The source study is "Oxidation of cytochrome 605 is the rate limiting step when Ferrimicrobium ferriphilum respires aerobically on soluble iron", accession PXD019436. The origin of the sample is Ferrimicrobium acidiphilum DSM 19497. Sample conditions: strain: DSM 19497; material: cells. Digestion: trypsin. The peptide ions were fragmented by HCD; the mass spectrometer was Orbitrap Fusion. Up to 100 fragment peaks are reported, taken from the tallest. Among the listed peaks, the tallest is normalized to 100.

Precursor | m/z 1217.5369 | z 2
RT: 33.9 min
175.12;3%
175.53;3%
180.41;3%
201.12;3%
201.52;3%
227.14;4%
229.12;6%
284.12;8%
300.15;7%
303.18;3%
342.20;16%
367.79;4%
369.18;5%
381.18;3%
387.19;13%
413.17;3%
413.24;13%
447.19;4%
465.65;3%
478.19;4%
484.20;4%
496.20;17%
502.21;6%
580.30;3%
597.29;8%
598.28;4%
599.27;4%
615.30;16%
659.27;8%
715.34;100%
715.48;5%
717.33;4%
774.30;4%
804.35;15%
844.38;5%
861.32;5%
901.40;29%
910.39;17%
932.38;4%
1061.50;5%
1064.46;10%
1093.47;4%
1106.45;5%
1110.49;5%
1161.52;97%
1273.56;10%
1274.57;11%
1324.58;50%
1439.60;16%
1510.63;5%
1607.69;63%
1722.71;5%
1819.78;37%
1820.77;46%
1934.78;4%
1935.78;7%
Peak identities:
715.34 → y6
1161.52 → y10
1607.69 → y14
1324.58 → y11
1820.77 → y16 M+1
1819.78 → y16
901.40 → y8
910.39 → y16++
496.20 → internal PDPAD
342.20 → b3
615.30 → b6
1439.60 → y12
804.35 → y14++
387.19 → internal DIAS
413.24 → b4
1274.57 → b12 M+1
1273.56 → b12
1064.46 → y9
284.12 → internal DPA
597.29 → b6-H2O
659.27 → internal PDPADY
300.15 → internal DIA
229.12 → b2
844.38 → y7
1510.63 → y13
1722.71 → y15
1110.49 → b11
447.19 → internal PADY
381.18 → internal PDPA
303.18 → y2
201.12 → a2
175.12 → y1
Possible identities: {"LDIASDPDPADYPYGEPGQ[+0.9840]EQR": 0.85, "LDIASDPDPADYPYGEPGQEQ[+0.9840]R": 0.10}
Positional isomers that this scan does not fully resolve.
Explained intensity: 87%
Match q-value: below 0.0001
Source protein: L-glyceraldehyde 3-phosphate reductase (gpr4, A0A0D8FRD9)
Species: Ferrimicrobium acidiphilum
Observed mass: 2433.059 Da